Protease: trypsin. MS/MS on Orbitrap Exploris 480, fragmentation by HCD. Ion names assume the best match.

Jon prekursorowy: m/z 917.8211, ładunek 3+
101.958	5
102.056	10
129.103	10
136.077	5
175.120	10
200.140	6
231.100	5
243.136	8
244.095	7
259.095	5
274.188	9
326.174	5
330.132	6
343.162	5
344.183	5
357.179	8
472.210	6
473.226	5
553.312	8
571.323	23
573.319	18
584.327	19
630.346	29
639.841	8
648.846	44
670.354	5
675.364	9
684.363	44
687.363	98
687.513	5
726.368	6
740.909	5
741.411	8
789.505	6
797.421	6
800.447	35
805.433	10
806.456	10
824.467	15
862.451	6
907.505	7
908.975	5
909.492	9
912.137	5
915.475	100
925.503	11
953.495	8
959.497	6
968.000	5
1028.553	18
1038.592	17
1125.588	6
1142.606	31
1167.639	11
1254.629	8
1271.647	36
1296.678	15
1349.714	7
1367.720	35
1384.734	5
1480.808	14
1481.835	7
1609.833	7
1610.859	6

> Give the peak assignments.
175.120 [y1] | 274.188 [y2] | 573.319 [y5] | 630.346 [y6] | 687.363 [y7] | 800.447 [y8] | 915.475 [y9] | 1028.553 [y10] | 1142.606 [y11] | 1271.647 [y12] | 1384.734 [y13] | 231.100 [b2] | 344.183 [b3] | 571.323 [b5] | 824.467 [b8] | 925.503 [b9] | 1038.592 [b10] | 1167.639 [b11] | 584.327 [b11^2] | 1296.678 [b12] | 648.846 [b12^2] | 1367.720 [b13] | 684.363 [b13^2] | 1480.808 [b14] | 740.909 [b14^2] | 1609.833 [b15] | 805.433 [b15^2] | 862.451 [b16^2] | 1125.588 [y11-NH3] | 1254.629 [y12-NH3] | 326.174 [b3-H2O] | 553.312 [b5-H2O] | 806.456 [b8-H2O] | 907.505 [b9-H2O] | 639.841 [b12-H2O^2] | 1349.714 [b13-H2O] | 675.364 [b13-H2O^2] | 968.000 [b18-NH3^2] | 102.056 [a1] | 912.137 [precursor-NH3^3] | 243.136 [internal LE] | 244.095 [internal EN] | 259.095 [internal EE] | 330.132 [internal EEA] | 343.162 [internal NID] | 357.179 [internal IEN] | 473.226 [internal TLEE] | 741.411 [b14^2+i]

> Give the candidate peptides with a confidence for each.
ETIARPGVTLEEAIENIDIGGPAMVR 99%

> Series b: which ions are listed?
b2, b3, b5, b8, b9, b10, b11, b12, b13, b14, b15 and b16.

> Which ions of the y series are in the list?
y1, y2, y5, y6, y7, y8, y9, y10, y11, y12 and y13.